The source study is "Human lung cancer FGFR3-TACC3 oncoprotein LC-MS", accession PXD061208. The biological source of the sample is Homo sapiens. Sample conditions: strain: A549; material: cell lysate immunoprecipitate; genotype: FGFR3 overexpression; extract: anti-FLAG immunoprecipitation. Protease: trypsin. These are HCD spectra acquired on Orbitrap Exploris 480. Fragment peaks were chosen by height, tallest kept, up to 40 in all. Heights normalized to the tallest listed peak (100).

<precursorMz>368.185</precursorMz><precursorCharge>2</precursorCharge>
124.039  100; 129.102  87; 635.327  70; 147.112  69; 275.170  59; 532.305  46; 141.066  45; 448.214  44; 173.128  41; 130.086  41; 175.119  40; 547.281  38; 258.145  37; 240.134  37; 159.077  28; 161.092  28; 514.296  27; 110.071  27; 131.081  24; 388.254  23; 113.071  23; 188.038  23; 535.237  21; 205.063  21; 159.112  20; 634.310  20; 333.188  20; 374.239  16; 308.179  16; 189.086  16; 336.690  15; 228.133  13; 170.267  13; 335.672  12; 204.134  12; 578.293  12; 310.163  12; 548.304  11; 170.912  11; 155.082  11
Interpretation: TSVDSAR, probability 0.98
PTMs: none
Molecular formula: C28H50N10O13
Monoisotopic mass: 734.3559 Da
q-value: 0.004
From protein: Lon protease homolog 2, peroxisomal (LONP2, Q86WA8)
Position in protein: 31-37
Organism: Homo sapiens
Measured neutral mass: 734.355 Da
Residues whose order the peaks leave open: S5-A6
Ion assignments: y1 175.119 | y3 333.188 | y4 448.214 | y5 547.281 | y6 634.310 | b2 189.086 | a2 161.092